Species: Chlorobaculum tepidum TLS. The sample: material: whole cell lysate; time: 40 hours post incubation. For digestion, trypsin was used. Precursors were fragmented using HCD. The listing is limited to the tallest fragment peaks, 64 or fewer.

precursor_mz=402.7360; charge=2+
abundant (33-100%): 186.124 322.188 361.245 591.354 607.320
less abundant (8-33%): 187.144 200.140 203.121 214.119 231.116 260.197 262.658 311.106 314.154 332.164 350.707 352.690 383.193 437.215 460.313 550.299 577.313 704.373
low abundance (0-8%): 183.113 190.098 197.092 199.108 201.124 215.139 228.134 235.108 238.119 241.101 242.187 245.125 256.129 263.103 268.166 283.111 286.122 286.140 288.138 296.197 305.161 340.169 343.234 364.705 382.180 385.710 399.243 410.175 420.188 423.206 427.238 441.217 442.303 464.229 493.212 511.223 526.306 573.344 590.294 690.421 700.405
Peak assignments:
- 260.197: y(2)
- 361.245: y(3)
- 460.313: y(4)
- 591.354: y(5)
- 690.421: y(6)
- 214.119: b(2)
- 242.187: y(2)-H2O
- 343.234: y(3)-H2O
- 442.303: y(4)-H2O
- 573.344: y(5)-H2O
- 197.092: b(2)-NH3
- 186.124: a(2)
- 314.154: internal MVT-H2O
- 332.164: internal MVT
Hits:
* NVMVTLK	0.99
Modifications: none; Chemical formula: C35H65N9O10S; Theoretical neutral mass: 803.4575 Da; Precursor error: -0.1 ppm; Share of listed intensity explained: 38%; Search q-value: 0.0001; Protein match: Large ribosomal subunit protein uL22 (rplV, Q8KAH7); Position in protein: 46-52; Protein's organism: Chlorobaculum tepidum
Likely co-fragmented peptide: TPGIDFR/2 at m/z 403.21, with b(2) 199.108, b(3) 256.129, y(2) 322.188, y(3) 437.215, y(4) 550.299, y(5) 607.320, y(6) 704.373